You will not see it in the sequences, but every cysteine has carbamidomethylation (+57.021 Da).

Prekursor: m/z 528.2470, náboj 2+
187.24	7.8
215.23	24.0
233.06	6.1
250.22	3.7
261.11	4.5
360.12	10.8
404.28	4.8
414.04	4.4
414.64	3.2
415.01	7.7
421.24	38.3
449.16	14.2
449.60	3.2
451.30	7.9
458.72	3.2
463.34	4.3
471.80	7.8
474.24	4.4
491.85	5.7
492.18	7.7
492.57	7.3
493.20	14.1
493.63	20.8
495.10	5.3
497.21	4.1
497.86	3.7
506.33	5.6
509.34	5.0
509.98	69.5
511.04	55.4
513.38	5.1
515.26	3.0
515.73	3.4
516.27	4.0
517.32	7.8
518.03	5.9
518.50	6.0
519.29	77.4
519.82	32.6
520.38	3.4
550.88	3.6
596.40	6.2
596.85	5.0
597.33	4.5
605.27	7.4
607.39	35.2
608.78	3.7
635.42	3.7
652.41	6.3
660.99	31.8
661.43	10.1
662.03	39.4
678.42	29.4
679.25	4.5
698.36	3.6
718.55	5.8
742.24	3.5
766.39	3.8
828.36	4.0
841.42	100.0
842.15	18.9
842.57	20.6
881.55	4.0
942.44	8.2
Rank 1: LTYADAMDR
Probability: 99%
Theoretical neutral mass: 1054.4753 Da
Mass error: +3.9 ppm
Backbone bonds with an ion: 8 of 8
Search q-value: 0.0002
Stretches of unproven order: none
Peak labels:
421.24,y3
492.18,y4
607.39,y5
678.42,y6
841.42,y7
942.44,y8
215.23,b2
449.16,b4
635.42,b6
766.39,b7
881.55,b8
404.28,y3-NH3
474.24,y4-H2O
661.43,y6-NH3
360.12,b3-H2O
187.24,a2
519.29,parent-H2O^2
679.25,y6 iso1

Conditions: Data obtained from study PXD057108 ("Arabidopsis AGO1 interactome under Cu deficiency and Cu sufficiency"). The sample was taken from Arabidopsis thaliana. Sample conditions: strain: Col-0; material: seedlings; time: 12 days growth; extract: Strep-Tactin affinity purification of TST-AGO1 complexes. Protease for the digest: trypsin. Instrument = Orbitrap Fusion; fragmentation = CID. The fragment scans are low resolution (about ±0.5 m/z).